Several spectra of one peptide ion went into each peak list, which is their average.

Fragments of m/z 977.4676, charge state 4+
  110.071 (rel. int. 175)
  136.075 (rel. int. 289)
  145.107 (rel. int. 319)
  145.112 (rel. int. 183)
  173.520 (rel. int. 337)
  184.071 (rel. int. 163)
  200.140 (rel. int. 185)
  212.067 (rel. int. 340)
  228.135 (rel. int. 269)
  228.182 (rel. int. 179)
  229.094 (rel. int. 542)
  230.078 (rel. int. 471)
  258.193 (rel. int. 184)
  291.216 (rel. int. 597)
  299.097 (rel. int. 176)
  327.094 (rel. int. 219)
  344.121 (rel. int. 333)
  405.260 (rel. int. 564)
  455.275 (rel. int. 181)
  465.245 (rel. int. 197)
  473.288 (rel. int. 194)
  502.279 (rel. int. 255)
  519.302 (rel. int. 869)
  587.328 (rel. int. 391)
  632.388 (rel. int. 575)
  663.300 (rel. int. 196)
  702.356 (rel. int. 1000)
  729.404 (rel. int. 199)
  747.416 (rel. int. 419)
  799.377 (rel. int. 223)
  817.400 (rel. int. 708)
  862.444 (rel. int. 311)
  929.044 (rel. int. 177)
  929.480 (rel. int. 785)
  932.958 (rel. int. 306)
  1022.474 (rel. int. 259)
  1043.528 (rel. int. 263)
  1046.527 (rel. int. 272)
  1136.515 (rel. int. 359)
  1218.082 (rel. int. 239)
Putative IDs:
1. [+144.1021]-INTNDNINNDSLNNDNINK[+144.1021]DNINC[+57.0215]DDINNK[+144.1021] | very high, 99%
Elemental formula: C148[13C]9H256N49[15N]3O62S; Theoretical neutral mass: 3905.8411 Da; Intensity explained: 75%
Labelled peaks: 702.356 (b5); 519.302 (y3); 929.480 (b7); 291.216 (y1); 632.388 (y4); 405.260 (y2); 229.094 (internal NN); 230.078 (internal ND); 747.416 (y5); 587.328 (b4); 1136.515 (y8); 344.121 (internal NDN); 862.444 (y6); 932.958 (y13^2); 1046.527 (y15^2); 228.135 (internal NI); 1043.528 (b8); 1022.474 (y7); 502.279 (y3-NH3); 1218.082 (y18^2); 799.377 (b6-NH3); 729.404 (y5-H2O); 473.288 (b3); 200.140 (internal NI-CO); 258.193 (b1); 145.112 (whole tag); 455.275 (b3-H2O)

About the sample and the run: Taxonomy: Plasmodium falciparum. Fragmentation type: HCD.